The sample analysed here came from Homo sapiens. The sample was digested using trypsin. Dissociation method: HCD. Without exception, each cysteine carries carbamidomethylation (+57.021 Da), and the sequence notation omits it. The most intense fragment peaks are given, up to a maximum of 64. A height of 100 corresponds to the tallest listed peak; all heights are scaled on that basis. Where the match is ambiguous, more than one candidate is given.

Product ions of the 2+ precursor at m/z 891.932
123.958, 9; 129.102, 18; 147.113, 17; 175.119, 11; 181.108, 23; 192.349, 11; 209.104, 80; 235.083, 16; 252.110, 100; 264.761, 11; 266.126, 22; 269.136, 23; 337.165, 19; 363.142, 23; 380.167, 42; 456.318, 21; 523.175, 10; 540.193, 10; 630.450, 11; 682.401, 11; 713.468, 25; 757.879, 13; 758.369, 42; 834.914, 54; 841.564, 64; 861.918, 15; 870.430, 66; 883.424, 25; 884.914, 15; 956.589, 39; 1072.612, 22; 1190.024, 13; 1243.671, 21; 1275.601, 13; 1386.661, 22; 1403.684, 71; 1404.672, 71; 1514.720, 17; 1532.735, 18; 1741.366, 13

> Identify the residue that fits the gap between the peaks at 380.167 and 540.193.
The gap is 160.026, which matches cysteine (C) with carbamidomethylation, residue mass 160.031.

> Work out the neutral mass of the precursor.
Evaluating 2 × (m/z − 1.00728) gives 1781.849 Da.

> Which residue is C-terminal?
It is lysine (K).

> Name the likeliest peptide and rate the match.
{"[+43.0058]-AHQCGDDDKTRPLVK": 0.99}

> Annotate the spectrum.
129.102 → y1-H2O
147.113 → y1
252.110 → b2
266.126 → internal HQ
363.142 → b3-NH3
380.167 → b3
456.318 → y4
523.175 → b4-NH3
540.193 → b4
713.468 → y6
834.914 → y14 2+
841.564 → y7
883.424 → prec-NH3 2+
956.589 → y8
1243.671 → y11
1386.661 → y12-NH3
1403.684 → y12
1514.720 → y13-NH3

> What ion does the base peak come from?
mz=252.110; ion=b2; description=the first 2 residues (AH), charge 1+

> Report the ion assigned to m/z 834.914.
Ion y14 2+ is the peak at m/z 834.914: the last 14 residues (HQCGDDDKTRPLVK), charge 2+.

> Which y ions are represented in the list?
y1, y4, y6, y7, y8, y11, y12 and y14.